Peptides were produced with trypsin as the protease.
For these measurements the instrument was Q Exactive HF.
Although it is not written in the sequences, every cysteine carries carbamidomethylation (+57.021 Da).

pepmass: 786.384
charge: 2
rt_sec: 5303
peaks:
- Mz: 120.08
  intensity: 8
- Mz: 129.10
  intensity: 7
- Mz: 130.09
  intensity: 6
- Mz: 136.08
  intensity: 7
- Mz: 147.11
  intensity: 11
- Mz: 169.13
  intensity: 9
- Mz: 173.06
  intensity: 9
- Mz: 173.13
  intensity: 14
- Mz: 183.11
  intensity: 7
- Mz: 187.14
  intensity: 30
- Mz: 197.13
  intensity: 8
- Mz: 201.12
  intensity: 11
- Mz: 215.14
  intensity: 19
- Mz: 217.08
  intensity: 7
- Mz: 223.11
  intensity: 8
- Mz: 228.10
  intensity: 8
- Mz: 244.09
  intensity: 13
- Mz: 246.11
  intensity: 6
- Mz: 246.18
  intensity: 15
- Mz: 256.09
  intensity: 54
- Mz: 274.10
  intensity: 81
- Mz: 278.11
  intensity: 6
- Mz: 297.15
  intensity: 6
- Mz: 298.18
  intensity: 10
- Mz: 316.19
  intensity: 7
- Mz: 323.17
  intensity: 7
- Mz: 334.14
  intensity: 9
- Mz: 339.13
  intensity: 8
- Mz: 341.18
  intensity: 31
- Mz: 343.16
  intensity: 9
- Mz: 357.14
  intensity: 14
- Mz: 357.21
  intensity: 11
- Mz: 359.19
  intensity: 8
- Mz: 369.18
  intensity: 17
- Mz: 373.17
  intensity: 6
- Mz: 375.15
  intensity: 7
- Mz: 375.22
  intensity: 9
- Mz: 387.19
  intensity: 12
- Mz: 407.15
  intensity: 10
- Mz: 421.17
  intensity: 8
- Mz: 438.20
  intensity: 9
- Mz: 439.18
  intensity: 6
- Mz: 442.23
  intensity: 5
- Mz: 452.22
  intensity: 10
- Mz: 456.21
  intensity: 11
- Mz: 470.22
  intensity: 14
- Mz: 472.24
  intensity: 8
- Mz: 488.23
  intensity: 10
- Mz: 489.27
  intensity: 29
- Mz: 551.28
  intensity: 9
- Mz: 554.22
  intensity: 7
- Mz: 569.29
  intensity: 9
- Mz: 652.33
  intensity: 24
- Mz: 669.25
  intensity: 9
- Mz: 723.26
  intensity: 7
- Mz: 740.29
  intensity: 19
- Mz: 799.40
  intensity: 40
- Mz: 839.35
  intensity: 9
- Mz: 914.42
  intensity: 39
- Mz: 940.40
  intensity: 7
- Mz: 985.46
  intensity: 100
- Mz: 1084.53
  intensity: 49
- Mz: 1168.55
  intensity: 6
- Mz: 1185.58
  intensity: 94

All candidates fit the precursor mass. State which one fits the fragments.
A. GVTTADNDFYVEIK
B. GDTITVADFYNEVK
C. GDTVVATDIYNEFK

Choose B, GDTITVADFYNEVK. Totals of matched b and y ions: 2 for A, 14 for B and 5 for C.

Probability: 99%
Peaks accounted for: imm. F (120.08), y1-18 (129.10), y1-17 (130.09), imm. Y (136.08), y1 (147.11), b2 (173.06), internal TV-28 (173.13), internal TV-18 (183.11), internal TI-28 (187.14), internal TI-18 (197.13), internal TV (201.12), internal TI (215.14), internal DT (217.08), internal NE (244.09), a3 (246.11), y2 (246.18), b3-18 (256.09), b3 (274.10), internal YN (278.11), internal TIT-18 (298.18), internal TIT (316.19), internal ADF (334.14), internal NEV (343.16), y3-18 (357.21), a4 (359.19), b4-18 (369.18), y3 (375.22), b4 (387.19), b5-18 (470.22), y4-17 (472.24), b5 (488.23), y4 (489.27), internal FYNE (554.22), b6-18 (569.29), y5 (652.33), y6 (799.40), y7 (914.42), y8 (985.46), y9 (1084.53), y10-17 (1168.55), y10 (1185.58)